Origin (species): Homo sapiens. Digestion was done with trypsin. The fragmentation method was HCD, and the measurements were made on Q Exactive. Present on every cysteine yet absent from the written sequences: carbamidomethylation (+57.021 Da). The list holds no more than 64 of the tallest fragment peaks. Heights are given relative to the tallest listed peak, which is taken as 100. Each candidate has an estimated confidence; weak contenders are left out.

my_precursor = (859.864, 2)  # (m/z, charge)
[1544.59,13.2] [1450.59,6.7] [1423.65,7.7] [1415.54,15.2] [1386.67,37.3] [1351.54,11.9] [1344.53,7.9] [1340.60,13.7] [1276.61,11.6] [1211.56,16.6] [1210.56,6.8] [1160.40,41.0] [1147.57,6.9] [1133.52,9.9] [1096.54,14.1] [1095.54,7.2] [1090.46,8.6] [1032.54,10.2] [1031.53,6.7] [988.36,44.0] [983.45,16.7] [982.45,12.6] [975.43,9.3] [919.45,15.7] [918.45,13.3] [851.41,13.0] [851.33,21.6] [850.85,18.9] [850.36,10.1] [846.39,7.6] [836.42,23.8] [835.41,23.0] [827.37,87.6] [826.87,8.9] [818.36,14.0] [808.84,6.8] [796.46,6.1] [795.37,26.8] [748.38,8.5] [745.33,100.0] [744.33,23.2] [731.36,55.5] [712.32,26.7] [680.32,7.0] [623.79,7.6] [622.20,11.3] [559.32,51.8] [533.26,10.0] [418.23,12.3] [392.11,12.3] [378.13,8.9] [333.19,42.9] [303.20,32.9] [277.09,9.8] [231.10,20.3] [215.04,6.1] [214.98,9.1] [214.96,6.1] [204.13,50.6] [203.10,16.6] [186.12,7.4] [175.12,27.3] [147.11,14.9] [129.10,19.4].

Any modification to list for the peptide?
No, nothing to report.

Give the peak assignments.
m/z 175.12: y1 +R
m/z 559.32: y5
m/z 731.36: y7 +GD
m/z 846.39: y8 +D
m/z 975.43: y9 +E
m/z 1090.46: y10 +D
m/z 623.79: y11^2 +R
m/z 745.33: y14^2 +GGE
m/z 988.36: b10
m/z 1160.40: b12 +GD
m/z 1344.53: b14 +AL
m/z 1544.59: b16 +AE

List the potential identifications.
  GGDGGERDEDGDALAER	0.99

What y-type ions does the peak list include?
y1, y5, y7, y8, y9, y10, y11 and y14.